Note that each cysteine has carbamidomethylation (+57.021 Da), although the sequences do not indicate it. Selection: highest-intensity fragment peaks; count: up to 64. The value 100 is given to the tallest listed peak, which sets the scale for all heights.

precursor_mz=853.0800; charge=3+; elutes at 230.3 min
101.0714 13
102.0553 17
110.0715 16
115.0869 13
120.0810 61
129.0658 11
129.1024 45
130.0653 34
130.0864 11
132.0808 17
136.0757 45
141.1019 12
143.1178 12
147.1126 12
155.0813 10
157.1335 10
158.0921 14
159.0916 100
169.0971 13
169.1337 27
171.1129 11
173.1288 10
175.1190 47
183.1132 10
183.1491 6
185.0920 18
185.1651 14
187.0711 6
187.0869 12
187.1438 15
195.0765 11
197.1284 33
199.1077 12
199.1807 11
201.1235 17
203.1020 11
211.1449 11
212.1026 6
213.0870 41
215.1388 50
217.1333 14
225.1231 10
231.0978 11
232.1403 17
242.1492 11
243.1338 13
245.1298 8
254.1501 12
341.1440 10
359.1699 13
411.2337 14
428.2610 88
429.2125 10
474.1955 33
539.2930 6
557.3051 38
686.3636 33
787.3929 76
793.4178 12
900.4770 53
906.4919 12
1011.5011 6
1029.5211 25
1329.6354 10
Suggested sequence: ELPDPFNDLSVGGWEITEEPVGR as its M+1 isotope (high, 85%)
Mods: none | Molecular formula: C114H170N28O39 | Calculated mass: 2555.2180 Da | Intensity explained: 67% | Bonds covered: 9 of 22 | Protein: Tectonin beta-propeller repeat-containing protein 1 (TECPR1, Q7Z6L1) | Protein positions: 186-208 | Stretches of unproven order: E1-L2, P3-V11, G12-W14, T17-E18, P20-V21
What each peak is:
mz,ion
102.0553,a1
120.0810,imm(F)
158.0921,y1-NH3
159.0916,imm(W)
169.1337,int(PV-CO)
173.1288,int(LS-CO)
175.1190,y1
183.1132,int(LS-H2O)
183.1491,int(LP-CO)
185.0920,int(PD-CO)
197.1284,int(PV)
201.1235,int(LS)
203.1020,int(TE-CO)
211.1449,int(LP)
213.0870,int(PD)
215.1388,a2
217.1333,int(PF-CO)
225.1231,b2-H2O
231.0978,int(TE)
232.1403,y2
243.1338,b2
245.1298,int(PF)
254.1501,int(PVG)
359.1699,int(PFN)
411.2337,y4-NH3
428.2610,y4
429.2125,int(WEI)
474.1955,int(DPFN)
539.2930,y5-H2O
557.3051,y5
787.3929,y7
900.4770,y8
1011.5011,y9-H2O
1029.5211,y9
1329.6354,y12

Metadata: The sample comes from Homo sapiens. Recorded for this sample: strain: HUVEC (primary human umbilical vein endothelial cells); material: endothelial cells; treatment: interleukin 1-beta; extract: cytoplasmic fraction; method: Q Exactive, data-dependent acquisition, label-free. Cleaved with trypsin. Ions fragmented via HCD.